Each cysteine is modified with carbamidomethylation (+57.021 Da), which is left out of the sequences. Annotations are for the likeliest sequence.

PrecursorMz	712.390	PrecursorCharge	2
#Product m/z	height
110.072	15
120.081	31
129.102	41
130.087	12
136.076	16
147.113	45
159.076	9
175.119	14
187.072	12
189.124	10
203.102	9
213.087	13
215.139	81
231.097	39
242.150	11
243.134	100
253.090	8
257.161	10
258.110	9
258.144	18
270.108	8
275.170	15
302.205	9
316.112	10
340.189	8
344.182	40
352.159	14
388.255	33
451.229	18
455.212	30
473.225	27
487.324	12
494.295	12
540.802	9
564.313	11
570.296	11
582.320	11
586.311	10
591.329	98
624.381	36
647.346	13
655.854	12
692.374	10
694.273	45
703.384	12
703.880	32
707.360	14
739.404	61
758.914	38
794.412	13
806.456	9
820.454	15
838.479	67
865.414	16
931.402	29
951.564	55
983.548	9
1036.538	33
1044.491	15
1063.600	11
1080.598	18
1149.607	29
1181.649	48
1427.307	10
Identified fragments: [(110.072, "imm. H"), (129.102, "y_1-18"), (130.087, "y_1-17"), (147.113, "y_1"), (203.102, "int ET-28"), (213.087, "int ET-18"), (215.139, "a_2"), (231.097, "int ET"), (242.150, "int LQ"), (243.134, "b_2"), (253.090, "int DH"), (257.161, "y_2-18"), (258.144, "y_2-17"), (275.170, "y_2"), (344.182, "b_3"), (352.159, "int VDH"), (388.255, "y_3"), (451.229, "int VDHV"), (455.212, "b_4-18"), (473.225, "b_4"), (487.324, "y_4"), (540.802, "y_9^2"), (582.320, "y_10-18^2"), (586.311, "b_5"), (591.329, "y_10^2"), (624.381, "y_5"), (647.346, "y_11-17^2"), (655.854, "y_11^2"), (703.384, "prec-18^2"), (703.880, "prec-17^2"), (739.404, "y_6"), (820.454, "y_7-18"), (838.479, "y_7"), (951.564, "y_8"), (1036.538, "b_9"), (1080.598, "y_9"), (1149.607, "b_10"), (1181.649, "y_10")]
Candidate: LETELVDHVLQK
Certainty: 0.99
Other candidates: none
PTMs: none; Monoisotopic mass: 1422.7718 Da; Matched intensity: 75%; Cleavages seen: 11 of 11; Taxon: Homo sapiens; Measured neutral mass: 1422.765 Da

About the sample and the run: Sample origin: Homo sapiens. These are HCD spectra.